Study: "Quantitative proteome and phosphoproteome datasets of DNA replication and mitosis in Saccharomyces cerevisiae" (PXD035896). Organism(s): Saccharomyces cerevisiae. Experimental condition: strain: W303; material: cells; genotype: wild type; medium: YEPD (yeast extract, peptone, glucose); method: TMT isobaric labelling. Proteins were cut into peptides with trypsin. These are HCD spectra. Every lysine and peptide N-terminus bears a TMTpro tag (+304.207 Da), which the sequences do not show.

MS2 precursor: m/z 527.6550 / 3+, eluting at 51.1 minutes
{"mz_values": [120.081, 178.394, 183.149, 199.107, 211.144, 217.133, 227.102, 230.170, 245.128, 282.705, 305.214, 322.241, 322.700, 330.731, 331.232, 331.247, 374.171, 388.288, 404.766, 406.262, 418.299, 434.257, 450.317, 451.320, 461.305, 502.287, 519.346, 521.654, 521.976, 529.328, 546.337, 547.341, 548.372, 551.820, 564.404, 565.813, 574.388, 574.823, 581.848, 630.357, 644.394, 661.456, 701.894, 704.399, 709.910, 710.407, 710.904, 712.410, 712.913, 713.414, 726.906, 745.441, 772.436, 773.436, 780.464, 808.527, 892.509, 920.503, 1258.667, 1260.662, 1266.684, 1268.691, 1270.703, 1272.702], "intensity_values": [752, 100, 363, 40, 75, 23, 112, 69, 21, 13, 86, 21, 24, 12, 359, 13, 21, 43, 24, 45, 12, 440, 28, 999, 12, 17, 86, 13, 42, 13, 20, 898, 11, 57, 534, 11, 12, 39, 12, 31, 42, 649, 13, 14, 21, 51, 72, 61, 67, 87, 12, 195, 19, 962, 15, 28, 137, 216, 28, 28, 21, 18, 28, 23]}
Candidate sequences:
1. ELPEFPIK (0.99)
Calculated mass: 1579.9471 Da | Mass error: -2.5 ppm | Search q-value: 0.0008 | Protein: Uncharacterized protein RSN1 (RSN1, Q03516) | Residues: 742-749 | Species: Saccharomyces cerevisiae | Order not shown by the fragments: none
Peak assignments: y1+ = 451.320, y2+ = 564.404, y2++ = 282.705, y3+ = 661.456, y3++ = 331.232, y4+ = 808.527, y4++ = 404.766, b1+ = 434.257, b2+ = 547.341, b3+ = 644.394, b4+ = 773.436, b5+ = 920.503, b2-H2O+ = 529.328, a1+ = 406.262, a2+ = 519.346, a4+ = 745.441, a5+ = 892.509, precursor-H2O+++ = 521.654, precursor-NH3+++ = 521.976, int. LP-CO = 183.149, int. PE-CO = 199.107, int. LP = 211.144, int. FP-CO = 217.133, int. PE = 227.102, int. FP = 245.128, int. PEF = 374.171, F immonium = 120.081, whole tag = 305.214